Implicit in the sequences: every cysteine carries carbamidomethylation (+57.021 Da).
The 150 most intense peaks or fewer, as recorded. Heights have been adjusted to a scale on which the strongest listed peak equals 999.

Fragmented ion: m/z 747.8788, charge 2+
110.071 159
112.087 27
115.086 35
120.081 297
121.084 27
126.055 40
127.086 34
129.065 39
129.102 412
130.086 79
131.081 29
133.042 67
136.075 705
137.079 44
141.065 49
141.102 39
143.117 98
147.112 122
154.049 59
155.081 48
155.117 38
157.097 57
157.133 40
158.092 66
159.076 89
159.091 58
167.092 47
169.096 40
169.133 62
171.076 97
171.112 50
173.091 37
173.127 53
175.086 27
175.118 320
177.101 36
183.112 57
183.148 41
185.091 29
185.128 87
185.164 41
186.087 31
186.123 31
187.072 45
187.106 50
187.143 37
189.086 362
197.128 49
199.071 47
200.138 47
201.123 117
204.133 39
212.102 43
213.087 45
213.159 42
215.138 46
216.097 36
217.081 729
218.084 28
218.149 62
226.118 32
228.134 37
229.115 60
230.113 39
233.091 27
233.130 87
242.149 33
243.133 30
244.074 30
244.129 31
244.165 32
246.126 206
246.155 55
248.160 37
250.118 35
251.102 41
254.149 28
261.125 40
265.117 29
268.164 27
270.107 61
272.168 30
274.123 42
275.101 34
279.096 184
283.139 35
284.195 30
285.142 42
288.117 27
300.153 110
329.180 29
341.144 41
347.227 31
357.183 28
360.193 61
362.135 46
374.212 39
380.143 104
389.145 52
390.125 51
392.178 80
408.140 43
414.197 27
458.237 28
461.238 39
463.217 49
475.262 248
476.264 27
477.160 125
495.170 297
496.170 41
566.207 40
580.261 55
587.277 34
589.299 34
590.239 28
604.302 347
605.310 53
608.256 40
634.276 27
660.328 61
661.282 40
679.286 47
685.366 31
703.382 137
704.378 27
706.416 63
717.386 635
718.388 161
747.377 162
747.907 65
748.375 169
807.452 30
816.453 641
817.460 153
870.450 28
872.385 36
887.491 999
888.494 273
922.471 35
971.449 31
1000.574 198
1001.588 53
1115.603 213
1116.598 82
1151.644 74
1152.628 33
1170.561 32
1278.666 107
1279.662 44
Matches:
#1 SEYDIAVIETQAR, confident
PTMs: none
Monoisotopic mass: 1493.7362 Da
Precursor mass error: +4.6 ppm
Cleavages seen: 11 of 12
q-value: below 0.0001
Protein: Uncharacterized protein (PTTT1_LOCUS5717, A0A8J9SW73)
Residues: 1-13
Species: Phaeodactylum tricornutum
Precursor neutral mass: 1493.743 Da
What each peak is: y1+ 175.118, y2+ 246.155, y3+ 374.212, y4+ 475.262, y5+ 604.302, y6+ 717.386, y7+ 816.453, y8+ 887.491, y9+ 1000.574, y10+ 1115.603, y11+ 1278.666, b2+ 217.081, b3+ 380.143, b4+ 495.170, b5+ 608.256, b6+ 679.286, y1-NH3+ 158.092, y3-NH3+ 357.183, y4-NH3+ 458.237, y5-NH3+ 587.277, b2-H2O+ 199.071, b3-H2O+ 362.135, b4-H2O+ 477.160, b5-H2O+ 590.239, b6-H2O+ 661.282, a2+ 189.086, a5+ 580.261, int(AV-CO) 143.117, int(IA-CO) 157.133, int(AV) 171.112, int(IA) 185.128, int(VI-CO) 185.164, int(DI-CO) 201.123, int(TQ-H2O) 212.102, int(VI) 213.159, int(IE-CO) 215.138, int(DI) 229.115, int(TQ) 230.113, int(IE) 243.133, int(YD-CO) 251.102, int(YD) 279.096, int(IAV) 284.195, int(DIA) 300.153, int(EYD-H2O) 390.125, int(YDI) 392.178, int(EYD) 408.140, int(YDIA) 463.217, Imm-R-NH3 112.087, Imm-Y 136.075, Imm-Y M+1 137.079, b2+ M+1 218.084, y4+ M+1 476.264, b4+ M+1 496.170, y5+ M+1 605.310, y6+ M+1 718.388, y7+ M+1 817.460, y8+ M+1 888.494, y10+ M+1 1116.598, y11+ M+1 1279.662

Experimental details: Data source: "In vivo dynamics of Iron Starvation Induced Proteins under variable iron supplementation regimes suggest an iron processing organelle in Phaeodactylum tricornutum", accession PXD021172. The sample was prepared from Phaeodactylum tricornutum. Sample conditions: material: cells. The digest was prepared with trypsin. Acquisition was done on Q Exactive Plus.